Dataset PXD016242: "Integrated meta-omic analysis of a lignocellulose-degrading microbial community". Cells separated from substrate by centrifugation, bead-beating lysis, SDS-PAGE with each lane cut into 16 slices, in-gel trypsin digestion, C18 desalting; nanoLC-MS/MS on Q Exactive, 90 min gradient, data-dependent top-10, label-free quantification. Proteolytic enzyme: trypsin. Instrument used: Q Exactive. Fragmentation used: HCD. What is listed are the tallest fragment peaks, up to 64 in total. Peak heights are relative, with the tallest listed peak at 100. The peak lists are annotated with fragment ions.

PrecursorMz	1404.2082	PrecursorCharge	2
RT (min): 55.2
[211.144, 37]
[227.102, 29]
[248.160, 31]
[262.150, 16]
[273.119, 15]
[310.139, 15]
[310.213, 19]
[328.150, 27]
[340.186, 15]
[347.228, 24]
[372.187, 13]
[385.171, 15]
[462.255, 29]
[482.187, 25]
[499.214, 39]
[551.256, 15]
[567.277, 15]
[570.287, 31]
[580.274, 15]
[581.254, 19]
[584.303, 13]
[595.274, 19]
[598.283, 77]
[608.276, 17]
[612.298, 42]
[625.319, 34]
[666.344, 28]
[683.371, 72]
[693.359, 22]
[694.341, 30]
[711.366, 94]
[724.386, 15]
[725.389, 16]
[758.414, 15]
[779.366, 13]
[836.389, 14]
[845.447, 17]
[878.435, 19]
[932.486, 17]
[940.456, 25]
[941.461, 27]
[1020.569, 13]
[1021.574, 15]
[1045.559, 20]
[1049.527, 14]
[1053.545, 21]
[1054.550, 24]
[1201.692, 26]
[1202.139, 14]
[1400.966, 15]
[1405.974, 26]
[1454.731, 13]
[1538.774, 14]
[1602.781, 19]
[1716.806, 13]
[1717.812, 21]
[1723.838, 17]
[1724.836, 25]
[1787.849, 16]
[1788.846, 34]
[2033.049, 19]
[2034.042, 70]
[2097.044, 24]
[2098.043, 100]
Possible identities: no reliable match
Precursor neutral mass: 2806.402 Da